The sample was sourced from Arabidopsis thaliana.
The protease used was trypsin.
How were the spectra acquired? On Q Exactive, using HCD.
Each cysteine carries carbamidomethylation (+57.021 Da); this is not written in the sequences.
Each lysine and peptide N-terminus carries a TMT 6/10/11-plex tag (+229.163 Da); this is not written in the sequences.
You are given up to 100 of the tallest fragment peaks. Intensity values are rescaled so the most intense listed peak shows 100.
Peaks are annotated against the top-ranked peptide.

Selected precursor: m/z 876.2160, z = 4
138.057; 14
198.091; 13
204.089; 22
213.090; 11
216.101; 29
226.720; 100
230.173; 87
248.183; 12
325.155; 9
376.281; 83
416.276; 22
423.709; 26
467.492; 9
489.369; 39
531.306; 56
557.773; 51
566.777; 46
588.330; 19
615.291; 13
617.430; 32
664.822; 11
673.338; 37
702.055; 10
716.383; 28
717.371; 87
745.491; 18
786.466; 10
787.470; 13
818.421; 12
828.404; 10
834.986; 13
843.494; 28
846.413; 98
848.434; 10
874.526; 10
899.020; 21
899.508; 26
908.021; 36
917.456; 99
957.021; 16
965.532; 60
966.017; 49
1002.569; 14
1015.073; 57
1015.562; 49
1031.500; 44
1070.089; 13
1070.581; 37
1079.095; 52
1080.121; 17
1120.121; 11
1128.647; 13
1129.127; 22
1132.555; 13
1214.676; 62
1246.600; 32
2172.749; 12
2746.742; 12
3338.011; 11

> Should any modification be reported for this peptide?
Yes, it bears deamidation on N3.

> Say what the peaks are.
198.09 is int(NT-H2O); 213.09 is int(PD); 216.10 is int(NT); 230.17 is whole tag; 376.28 is y1; 416.28 is b2; 489.37 is y2; 531.31 is b3; 588.33 is b4; 617.43 is y3; 716.38 is int(DENK); 717.37 is b5; 745.49 is y4; 786.47 is y9^2; 818.42 is a6; 828.40 is b6-H2O; 834.99 is y10-NH3^2; 843.49 is y10^2; 846.41 is b6; 874.53 is y5; 899.02 is y11-H2O^2; 899.51 is y11-NH3^2; 908.02 is y11^2; 917.46 is b7; 957.02 is y12-NH3^2; 965.53 is y12^2; 1015.07 is y13^2; 1015.56 is y13^2 isotope; 1031.50 is b8; 1070.09 is y14-H2O^2; 1070.58 is y14-NH3^2; 1079.10 is y14^2; 1120.12 is y15-NH3^2; 1128.65 is y15^2; 1132.56 is b9; 1214.68 is y8; 1246.60 is b10

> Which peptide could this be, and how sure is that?
SVN[Deamidated]GEEANTNVQVDENKPDQEQQLK - 0.99